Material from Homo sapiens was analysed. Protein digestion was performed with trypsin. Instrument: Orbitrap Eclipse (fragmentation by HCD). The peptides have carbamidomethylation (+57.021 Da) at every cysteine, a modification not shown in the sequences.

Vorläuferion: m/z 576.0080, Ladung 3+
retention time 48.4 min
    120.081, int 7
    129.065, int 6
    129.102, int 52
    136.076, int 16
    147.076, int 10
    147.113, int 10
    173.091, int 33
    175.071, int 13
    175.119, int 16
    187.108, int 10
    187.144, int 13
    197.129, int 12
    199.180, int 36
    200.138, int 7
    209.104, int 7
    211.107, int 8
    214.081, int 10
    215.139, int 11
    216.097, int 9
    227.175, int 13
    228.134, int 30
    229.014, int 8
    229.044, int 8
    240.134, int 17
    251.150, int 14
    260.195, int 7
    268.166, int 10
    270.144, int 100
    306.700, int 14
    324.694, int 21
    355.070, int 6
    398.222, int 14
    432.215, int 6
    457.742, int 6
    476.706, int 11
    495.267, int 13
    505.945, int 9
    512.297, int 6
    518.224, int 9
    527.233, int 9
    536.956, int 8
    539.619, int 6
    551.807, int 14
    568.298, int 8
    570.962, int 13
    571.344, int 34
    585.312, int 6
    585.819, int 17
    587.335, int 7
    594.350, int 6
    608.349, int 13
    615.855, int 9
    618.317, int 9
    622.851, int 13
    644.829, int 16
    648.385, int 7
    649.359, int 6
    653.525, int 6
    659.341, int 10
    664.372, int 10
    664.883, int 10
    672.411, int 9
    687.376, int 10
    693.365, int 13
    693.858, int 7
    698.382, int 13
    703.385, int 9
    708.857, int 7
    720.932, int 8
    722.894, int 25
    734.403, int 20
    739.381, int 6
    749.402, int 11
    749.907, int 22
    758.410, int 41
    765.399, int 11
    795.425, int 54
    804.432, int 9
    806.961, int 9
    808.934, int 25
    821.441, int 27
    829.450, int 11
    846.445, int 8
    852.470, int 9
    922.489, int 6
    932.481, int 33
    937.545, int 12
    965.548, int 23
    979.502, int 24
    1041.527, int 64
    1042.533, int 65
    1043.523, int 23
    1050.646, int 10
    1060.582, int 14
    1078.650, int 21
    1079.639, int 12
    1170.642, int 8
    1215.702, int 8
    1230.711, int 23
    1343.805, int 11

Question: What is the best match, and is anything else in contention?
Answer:
  ILAARPNSAAIHLKPPG (99%)

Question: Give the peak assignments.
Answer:
- 173.091: y2
- 199.180: a2
- 227.175: b2
- 270.144: y3
- 324.694: y6 2+
- 608.349: b12 2+
- 648.385: y6
- 806.961: y16 2+
- 965.548: b10
- 1215.702: b12

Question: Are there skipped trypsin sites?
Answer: Zero.